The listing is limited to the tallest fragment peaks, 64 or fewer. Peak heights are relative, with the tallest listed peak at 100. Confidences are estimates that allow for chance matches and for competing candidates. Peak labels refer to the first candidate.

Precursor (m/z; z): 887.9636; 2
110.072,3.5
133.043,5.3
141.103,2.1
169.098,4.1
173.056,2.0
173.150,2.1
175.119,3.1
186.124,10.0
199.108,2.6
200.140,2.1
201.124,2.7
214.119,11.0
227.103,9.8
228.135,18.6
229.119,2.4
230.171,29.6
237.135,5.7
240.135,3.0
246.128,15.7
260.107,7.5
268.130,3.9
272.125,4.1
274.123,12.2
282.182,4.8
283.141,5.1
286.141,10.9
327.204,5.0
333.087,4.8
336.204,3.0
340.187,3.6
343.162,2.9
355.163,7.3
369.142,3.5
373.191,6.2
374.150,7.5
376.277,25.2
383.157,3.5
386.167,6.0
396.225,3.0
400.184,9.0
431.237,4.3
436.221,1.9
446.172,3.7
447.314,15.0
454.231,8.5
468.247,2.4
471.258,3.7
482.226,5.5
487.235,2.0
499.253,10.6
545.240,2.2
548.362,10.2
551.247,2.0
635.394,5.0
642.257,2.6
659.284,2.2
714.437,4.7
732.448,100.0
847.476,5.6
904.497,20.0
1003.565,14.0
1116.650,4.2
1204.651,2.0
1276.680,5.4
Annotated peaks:
376.28 y1 +K(tmt)
447.31 y2 +A
548.36 y3 +T
635.39 y4 +S
732.45 y5 +P
847.48 y6 +D
904.50 y7 +G
1003.57 y8 +V
1116.65 y9 +I
1276.68 y10 +C(cam)
173.06 b2 +GD
286.14 b3 +I
400.18 b4 +N
499.25 b5 +V
659.28 b6 +C(cam)
714.44 y5-H2O
268.13 b3-H2O
383.16 b4-NH3
482.23 b5-NH3
642.26 b6-NH3
471.26 a5
186.12 NV-CO internal
200.14 IN-CO internal
201.12 DI-CO internal
214.12 NV internal
228.14 IN internal
229.12 DI internal
246.13 C(cam)I-CO internal
260.11 VC(cam) internal
272.13 VGD internal
274.12 C(cam)I internal
327.20 INV internal
343.16 DIN internal
373.19 VC(cam)I internal
374.15 NVC(cam) internal
487.24 INVC(cam) internal
133.04 immonium C(cam)
230.17 whole tag
Best candidate: GDINVC(cam)IVGDPSTAK(tmt)
Match probability: 99%
Chemical formula: C72[13C]4H128N19[15N]O26S
Error: -0.4 ppm
Bond coverage: 13 of 14
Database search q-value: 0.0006
Protein: DNA replication licensing factor MCM6 (MCM6, Q14566)
Residues: 388-402
Species: Homo sapiens
Measured neutral mass: 1773.913 Da
Order not shown by the fragments: G1-D2

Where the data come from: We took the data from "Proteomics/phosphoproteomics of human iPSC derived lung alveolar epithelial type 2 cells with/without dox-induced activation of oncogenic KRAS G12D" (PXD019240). The sample was prepared from Homo sapiens. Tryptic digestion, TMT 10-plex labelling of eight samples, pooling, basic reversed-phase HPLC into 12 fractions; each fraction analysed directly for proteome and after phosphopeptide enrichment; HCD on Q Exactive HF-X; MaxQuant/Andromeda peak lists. Recorded for this sample: strain: iPSC line with NKX2-1 GFP and SFTPC tdTomato reporters; material: iPSC-derived alveolar epithelial type 2 cells; genotype: doxycycline-inducible KRAS G12D in AAVS1; extract: whole proteome; tmt mix: doxycycline vs vehicle. The protease here was trypsin. Acquired on Q Exactive HF-X. Where isotope peaks gave a fragment's charge, it was converted to its singly charged m/z.